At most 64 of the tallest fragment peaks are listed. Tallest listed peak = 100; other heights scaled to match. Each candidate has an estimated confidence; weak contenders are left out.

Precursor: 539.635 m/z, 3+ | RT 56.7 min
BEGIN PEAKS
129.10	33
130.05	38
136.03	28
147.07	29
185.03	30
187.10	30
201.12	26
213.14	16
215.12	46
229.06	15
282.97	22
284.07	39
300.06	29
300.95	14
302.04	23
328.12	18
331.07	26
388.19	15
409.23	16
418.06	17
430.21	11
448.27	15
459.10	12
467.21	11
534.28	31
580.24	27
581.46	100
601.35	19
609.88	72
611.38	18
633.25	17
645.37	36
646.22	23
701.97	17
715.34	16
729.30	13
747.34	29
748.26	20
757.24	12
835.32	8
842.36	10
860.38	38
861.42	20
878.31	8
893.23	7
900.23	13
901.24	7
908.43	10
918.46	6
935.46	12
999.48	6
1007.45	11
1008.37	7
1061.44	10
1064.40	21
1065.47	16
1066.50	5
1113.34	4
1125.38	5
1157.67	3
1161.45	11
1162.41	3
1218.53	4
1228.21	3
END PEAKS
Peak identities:
m/z 129.10: y1-18
m/z 130.05: y1-17
m/z 147.07: y1
m/z 187.10: a2
m/z 215.12: b2
m/z 284.07: y2
m/z 300.06: a3
m/z 328.12: b3
m/z 534.28: y4
m/z 581.46: y10^2
m/z 609.88: y11^2
m/z 633.25: y5
m/z 645.37: y12^2
m/z 701.97: y13^2
m/z 729.30: y6-18
m/z 747.34: y6
m/z 757.24: b8
m/z 860.38: y7
m/z 861.42: y7 M+1
m/z 1007.45: y8
m/z 1008.37: y8 M+1
m/z 1064.40: y9
m/z 1065.47: y9 M+1
m/z 1161.45: y10
m/z 1162.41: y10 M+1
m/z 1218.53: y11
Peptide: VDIAGPGFINVHLHK
Reliability: secure, 99%
Alternative assignments: none
Modifications: none | Chemical formula: C75H117N21O19 | Theoretical neutral mass: 1615.8835 Da | Explained intensity: 57% | Observed mass: 1615.883 Da

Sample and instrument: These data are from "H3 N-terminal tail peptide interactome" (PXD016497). The sample originates from Xenopus laevis. Sample details: material: egg extract; extract: biotinylated H3.3 N-terminal tail peptide pull-down, streptavidin beads. Protein cleavage by trypsin. Acquisition: HCD on Orbitrap Fusion. Low-resolution MS/MS; allow 0.5 m/z on fragment masses.